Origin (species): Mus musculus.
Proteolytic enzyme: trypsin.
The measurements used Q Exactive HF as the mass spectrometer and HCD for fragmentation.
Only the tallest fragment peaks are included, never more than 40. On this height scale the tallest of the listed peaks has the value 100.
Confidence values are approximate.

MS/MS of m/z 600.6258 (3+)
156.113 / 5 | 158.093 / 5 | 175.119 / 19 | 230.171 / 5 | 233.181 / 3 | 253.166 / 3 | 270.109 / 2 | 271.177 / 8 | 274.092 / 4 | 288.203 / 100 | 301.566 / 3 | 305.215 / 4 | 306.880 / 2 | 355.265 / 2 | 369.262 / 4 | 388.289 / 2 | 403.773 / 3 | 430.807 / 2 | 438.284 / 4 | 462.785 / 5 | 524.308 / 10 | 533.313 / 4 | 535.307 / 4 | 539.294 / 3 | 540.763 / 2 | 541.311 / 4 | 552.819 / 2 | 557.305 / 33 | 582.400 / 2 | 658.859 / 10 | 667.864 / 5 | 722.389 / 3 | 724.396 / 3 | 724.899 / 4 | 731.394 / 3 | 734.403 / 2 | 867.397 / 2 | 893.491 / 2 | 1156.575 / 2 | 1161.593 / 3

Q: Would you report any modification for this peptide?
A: Yes. What should be reported: a TMTpro tag on the N-terminus, a TMTpro tag on K1, phosphorylation on S2 and phosphorylation on S3.

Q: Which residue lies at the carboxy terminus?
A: R, arginine.

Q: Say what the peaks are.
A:
  158.093 y1-NH3
  175.119 y1
  270.109 DGP internal
  271.177 y2-NH3
  288.203 y2
  305.215 cleaved tag
  369.262 b1++
  403.773 b2-H3PO4++
  539.294 y5-H2O
  557.305 y5

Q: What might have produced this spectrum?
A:
- [TMTpro]-K[TMTpro]S[Phospho]S[Phospho]GDGPDLR (secure, 99%)

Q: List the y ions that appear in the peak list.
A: y1, y2 and y5.

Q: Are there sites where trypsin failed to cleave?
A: 1 altogether: after K1.

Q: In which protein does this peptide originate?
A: Nitric oxide synthase 1 (Nos1, Q9Z0J4), residues 856 to 865.

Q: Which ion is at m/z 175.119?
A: For m/z 175.119, the assignment is y1: the last residue (R), charge 1+.